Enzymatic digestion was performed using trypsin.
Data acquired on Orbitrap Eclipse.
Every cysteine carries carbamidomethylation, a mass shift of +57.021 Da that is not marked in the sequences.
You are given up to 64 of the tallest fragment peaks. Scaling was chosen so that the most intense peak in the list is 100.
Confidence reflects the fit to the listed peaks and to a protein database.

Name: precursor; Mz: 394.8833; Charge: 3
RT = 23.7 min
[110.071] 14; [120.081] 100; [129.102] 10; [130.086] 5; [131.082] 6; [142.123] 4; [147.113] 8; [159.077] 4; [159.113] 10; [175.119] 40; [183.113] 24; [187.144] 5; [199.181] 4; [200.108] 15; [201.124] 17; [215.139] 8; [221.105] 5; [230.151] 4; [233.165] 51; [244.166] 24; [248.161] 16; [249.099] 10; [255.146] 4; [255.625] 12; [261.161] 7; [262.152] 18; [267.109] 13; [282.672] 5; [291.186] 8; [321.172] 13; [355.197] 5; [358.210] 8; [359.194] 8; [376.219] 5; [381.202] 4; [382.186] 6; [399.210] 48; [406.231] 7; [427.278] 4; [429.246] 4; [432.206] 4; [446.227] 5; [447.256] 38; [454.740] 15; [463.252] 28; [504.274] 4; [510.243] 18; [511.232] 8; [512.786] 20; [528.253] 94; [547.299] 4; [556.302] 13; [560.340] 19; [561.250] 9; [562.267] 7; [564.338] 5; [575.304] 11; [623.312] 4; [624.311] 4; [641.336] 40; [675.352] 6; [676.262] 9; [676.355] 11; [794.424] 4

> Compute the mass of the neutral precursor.
Using (m/z − 1.00728) × 3, the mass is 1181.628 Da.

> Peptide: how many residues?
10 amino acid residues.

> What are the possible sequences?
ASVNTEHIRR
Confidence: very strong, 99%

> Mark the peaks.
immonium H (110.071); a2 (131.082); b2 (159.077); y1 (175.119); a3 (230.151); y4-NH3++ (282.672); y4++ (291.186); y6++ (406.231); y3-NH3 (427.278); y7-NH3++ (454.740); y7++ (463.252); y8-NH3++ (504.274); y8++ (512.786); y9-H2O++ (547.299); y9++ (556.302); y4-NH3 (564.338); y6-NH3 (794.424)

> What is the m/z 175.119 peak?
It is y1 at m/z 175.119: the last residue (R), charge 1+.

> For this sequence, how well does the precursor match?
Computed m/z 394.8828, giving +1.3 ppm error.

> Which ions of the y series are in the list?
y1, y4, y6, y7, y8 and y9.

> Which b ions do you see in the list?
b2.